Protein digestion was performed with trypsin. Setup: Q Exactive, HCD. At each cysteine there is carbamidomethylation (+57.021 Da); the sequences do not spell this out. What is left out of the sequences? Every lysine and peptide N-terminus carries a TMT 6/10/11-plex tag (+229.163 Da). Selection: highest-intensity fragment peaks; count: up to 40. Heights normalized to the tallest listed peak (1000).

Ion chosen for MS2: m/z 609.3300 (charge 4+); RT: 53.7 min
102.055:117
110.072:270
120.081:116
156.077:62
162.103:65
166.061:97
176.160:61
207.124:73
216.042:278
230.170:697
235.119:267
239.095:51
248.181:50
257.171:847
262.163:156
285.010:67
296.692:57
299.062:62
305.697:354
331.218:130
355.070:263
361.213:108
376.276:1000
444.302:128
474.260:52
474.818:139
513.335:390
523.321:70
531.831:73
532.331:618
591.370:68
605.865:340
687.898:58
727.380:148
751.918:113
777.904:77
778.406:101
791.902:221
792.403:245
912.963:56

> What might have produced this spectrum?
TIFKDFY[Phospho]ELEPHK (99%)

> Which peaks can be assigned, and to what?
m/z 376.276: y1
m/z 513.335: y2
m/z 257.171: y2++
m/z 305.697: y3++
m/z 331.218: b1
m/z 444.302: b2
m/z 591.370: b3
m/z 474.818: b4++
m/z 532.331: b5++
m/z 605.865: b6++
m/z 727.380: b7++
m/z 791.902: b8++
m/z 912.963: b10++
m/z 361.213: y4-H2O++
m/z 523.321: b5-H2O++
m/z 207.124: int(PH-CO)
m/z 235.119: int(PH)
m/z 102.055: imm E
m/z 110.072: imm H
m/z 120.081: imm F
m/z 216.042: imm Y(ph)
m/z 230.170: cleaved tag
m/z 792.403: b8++ isotope